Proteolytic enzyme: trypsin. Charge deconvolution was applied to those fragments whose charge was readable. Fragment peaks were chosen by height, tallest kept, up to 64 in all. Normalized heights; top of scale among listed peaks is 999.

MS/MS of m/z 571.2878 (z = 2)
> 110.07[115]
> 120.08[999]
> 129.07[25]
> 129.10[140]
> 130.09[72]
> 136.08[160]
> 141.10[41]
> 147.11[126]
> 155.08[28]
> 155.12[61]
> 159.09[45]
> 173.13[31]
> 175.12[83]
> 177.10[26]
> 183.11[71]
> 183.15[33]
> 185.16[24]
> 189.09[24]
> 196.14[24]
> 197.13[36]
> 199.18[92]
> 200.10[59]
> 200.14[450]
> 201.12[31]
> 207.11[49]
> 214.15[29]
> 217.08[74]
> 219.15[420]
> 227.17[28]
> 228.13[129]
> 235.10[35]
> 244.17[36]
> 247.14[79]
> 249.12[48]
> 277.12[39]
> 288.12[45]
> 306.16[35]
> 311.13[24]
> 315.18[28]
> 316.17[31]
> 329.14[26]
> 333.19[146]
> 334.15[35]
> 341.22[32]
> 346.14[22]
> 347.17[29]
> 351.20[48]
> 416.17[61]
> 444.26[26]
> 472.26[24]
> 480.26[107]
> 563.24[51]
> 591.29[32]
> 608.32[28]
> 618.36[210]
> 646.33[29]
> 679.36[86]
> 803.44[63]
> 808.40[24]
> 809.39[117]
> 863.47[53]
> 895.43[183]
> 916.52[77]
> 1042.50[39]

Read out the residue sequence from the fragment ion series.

With a charge of 2+, the precursor at m/z 571.2878 amounts to 1140.561 Da as a neutral molecule.

Reading the y ions from the C-terminus, with water plus a proton (19.018) as the start:
y1 147.11: +128.09 = K
y2 333.19: +186.08 = W
y3 480.26: +147.07 = F
y4 608.32: +128.06 = Q
y5 679.36: +71.04 = A
y6 808.40: +129.04 = E
y7 895.43: +87.03 = S
y8 1042.50: +147.07 = F
End of the y ladder to MH+: 99.07 = V

Calculated mass 1140.560 Da; matched peptide VFSEAQFWK.

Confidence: 99%
Explained peaks: immonium F at 120.08; a2 at 219.15; y7 at 895.43; y2 at 333.19; y1-H2O at 129.10; y1 at 147.11; y3 at 480.26; y5 at 679.36; b2 at 247.14; SE internal at 217.08; y1-NH3 at 130.09; SEAQ internal at 416.17; AQ internal at 200.10; FS-CO internal at 207.11; immonium W at 159.09; SEA internal at 288.12; y8 at 1042.50; FW-CO internal at 306.16; FS internal at 235.10; FW internal at 334.15; y4-NH3 at 591.29; b3-H2O at 316.17; AQF internal at 347.17; y4 at 608.32; y2-H2O at 315.18; EAQ internal at 329.14; EAQ-H2O internal at 311.13; y6 at 808.40; SE-CO internal at 189.09